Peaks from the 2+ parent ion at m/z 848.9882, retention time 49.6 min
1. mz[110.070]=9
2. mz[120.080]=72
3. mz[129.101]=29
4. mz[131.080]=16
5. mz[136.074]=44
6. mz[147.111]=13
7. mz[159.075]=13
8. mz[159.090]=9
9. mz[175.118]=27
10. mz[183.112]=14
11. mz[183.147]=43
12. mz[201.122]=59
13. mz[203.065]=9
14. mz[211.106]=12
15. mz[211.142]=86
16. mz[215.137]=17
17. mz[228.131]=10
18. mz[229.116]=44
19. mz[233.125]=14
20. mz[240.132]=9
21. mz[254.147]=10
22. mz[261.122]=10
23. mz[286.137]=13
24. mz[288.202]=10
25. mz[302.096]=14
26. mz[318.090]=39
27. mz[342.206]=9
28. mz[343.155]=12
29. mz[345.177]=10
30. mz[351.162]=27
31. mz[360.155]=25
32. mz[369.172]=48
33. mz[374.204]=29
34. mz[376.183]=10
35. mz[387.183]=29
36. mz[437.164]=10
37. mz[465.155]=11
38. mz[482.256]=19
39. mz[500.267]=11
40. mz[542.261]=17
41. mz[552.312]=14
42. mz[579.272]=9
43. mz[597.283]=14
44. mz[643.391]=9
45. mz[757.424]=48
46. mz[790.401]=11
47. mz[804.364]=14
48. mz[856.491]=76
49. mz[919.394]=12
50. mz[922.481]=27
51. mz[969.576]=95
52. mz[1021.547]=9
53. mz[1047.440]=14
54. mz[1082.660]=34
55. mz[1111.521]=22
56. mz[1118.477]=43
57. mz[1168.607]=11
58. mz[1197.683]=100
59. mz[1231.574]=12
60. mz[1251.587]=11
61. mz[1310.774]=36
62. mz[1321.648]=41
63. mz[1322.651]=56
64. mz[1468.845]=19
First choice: EVGTIDILVNNAGIIR (prob. 0.99)
Modifications: none
Calculated monoisotopic mass: 1695.9519 Da
Bonds covered: 12 of 15
Neutral mass: 1695.962 Da
Assigned peaks:
131.080 GT-CO internal
159.075 GT internal
175.118 y1+
201.122 a2+
211.106 b2-H2O+
215.137 TI internal
229.116 b2+
286.137 b3+
288.202 y2+
369.172 b4-H2O+
387.183 b4+
482.256 b5-H2O+
500.267 b5+
597.283 b6-H2O+
643.391 y6+
757.424 y7+
856.491 y8+
969.576 y9+
1082.660 y10+
1168.607 b11+
1197.683 y11+
1310.774 y12+
1468.845 y14+

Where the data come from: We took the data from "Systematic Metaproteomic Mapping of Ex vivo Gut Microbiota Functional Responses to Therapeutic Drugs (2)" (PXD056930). Experimental condition: organism: human gut metagenome; material: feces (ex vivo cultured gut microbiota). The peptides come from proteins digested with trypsin. The peptide ions were fragmented by HCD; the mass spectrometer was Orbitrap Exploris 480.